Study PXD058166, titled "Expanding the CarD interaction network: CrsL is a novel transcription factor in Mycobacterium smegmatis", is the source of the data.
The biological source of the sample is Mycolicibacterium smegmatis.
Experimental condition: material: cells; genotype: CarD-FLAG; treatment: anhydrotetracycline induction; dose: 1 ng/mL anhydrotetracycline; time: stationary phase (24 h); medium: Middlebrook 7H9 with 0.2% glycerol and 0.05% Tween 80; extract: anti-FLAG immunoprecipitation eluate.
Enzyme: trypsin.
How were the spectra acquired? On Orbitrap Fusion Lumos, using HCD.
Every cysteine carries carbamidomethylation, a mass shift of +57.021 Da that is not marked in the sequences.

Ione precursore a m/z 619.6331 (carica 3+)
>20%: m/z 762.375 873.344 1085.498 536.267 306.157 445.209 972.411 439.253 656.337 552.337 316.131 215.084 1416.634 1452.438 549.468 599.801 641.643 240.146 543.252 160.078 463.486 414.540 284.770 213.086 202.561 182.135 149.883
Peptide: MTTPDILLVEADHDMR
Match confidence: fairly confident
Alternatives: none
Molecular formula: C78H129N21O27S2 | Mass error: -1.8 ppm | Matched intensity: 55% | Cleavages seen: 6 of 15 | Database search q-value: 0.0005 | Protein: Mmp14a protein (mmpl4a, A0QPF6) | Taxon: Mycolicibacterium smegmatis | Residues the ladder does not order: M1-T3, P4-D5, E10-D14, M15-R16
Identified fragments:
int(PD) 213.086
b(2)-H2O 215.084
y(2) 306.157
b(3)-H2O 316.131
int(PDIL) 439.253
y(9) 2+ 543.252
int(PDILL) 552.337
y(11) 2+ 656.337
y(13) 2+ 762.375
y(7) 873.344
y(8) 972.411
y(9) 1085.498